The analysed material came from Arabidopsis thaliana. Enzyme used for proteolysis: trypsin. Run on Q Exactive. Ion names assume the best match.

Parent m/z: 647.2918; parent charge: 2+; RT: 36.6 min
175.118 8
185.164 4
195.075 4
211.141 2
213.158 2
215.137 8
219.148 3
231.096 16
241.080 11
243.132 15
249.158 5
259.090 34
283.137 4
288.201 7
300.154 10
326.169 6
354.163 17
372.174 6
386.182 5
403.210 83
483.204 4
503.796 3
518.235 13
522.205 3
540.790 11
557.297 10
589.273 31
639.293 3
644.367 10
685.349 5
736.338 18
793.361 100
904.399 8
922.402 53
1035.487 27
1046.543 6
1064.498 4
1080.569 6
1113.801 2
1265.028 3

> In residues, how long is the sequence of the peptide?
Length: 11 residues.

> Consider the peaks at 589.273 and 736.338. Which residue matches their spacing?
Gap: 147.065 | Match: phenylalanine (F) | Residue mass: 147.068

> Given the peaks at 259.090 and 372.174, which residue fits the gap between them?
The interval measures 113.084 and matches leucine or isoleucine (L/I), residue mass 113.084.

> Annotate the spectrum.
| m/z | ion |
|---|---|
| 793.361 | y_7 |
| 403.210 | y_3 |
| 922.402 | y_8 |
| 259.090 | b_2 |
| 589.273 | y_5 |
| 1035.487 | y_9 |
| 736.338 | y_6 |
| 354.163 | b_3-H2O |
| 231.096 | a_2 |
| 243.132 | internal EL |
| 518.235 | y_4 |
| 241.080 | b_2-H2O |
| 300.154 | internal LEG |
| 175.118 | y_1 |
| 215.137 | internal EL-CO |
| 904.399 | y_8-H2O |
| 372.174 | b_3 |
| 386.182 | y_3-NH3 |
| 483.204 | b_4-H2O |

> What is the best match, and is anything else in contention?
EELEGFADPMR
P(correct): 99%